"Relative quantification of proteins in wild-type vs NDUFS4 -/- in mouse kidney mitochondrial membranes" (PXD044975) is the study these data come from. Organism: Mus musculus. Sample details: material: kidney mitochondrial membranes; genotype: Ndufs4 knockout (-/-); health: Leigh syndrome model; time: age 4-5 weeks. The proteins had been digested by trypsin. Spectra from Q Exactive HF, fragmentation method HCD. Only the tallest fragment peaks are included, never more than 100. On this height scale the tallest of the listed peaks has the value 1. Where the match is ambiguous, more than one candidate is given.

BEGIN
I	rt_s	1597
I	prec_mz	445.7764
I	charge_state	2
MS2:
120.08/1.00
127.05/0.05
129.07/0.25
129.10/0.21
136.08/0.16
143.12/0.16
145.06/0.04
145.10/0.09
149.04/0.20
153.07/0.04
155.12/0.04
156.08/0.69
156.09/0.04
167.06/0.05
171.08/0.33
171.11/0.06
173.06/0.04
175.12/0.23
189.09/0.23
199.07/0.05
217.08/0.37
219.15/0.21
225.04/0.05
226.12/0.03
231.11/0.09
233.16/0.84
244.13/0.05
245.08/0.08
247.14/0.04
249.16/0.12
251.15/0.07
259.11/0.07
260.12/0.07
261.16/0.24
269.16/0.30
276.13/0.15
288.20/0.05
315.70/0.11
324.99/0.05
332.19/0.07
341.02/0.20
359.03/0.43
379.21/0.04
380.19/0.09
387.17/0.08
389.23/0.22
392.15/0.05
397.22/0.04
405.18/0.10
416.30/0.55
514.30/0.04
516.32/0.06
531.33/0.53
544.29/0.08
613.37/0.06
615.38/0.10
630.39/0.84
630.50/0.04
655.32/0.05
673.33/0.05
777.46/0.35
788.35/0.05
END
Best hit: LFVDKIR 99%
Molecular formula: C42H71N11O10 | Error: -0.3 ppm | Intensity explained: 49% | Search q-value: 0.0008 | Observed mass: 889.538 Da | Order not shown by the fragments: none
Matched peaks: immonium F = 120.08; y5 = 630.39; a2 = 233.16; y3 = 416.30; y4 = 531.33; y6 = 777.46; b2 = 261.16; y1 = 175.12; y6++ = 389.23; int. FV-CO = 219.15; y5++ = 315.70; y5-NH3 = 613.37; y2 = 288.20; int. DK = 244.13; y4-NH3 = 514.30; int. FV = 247.14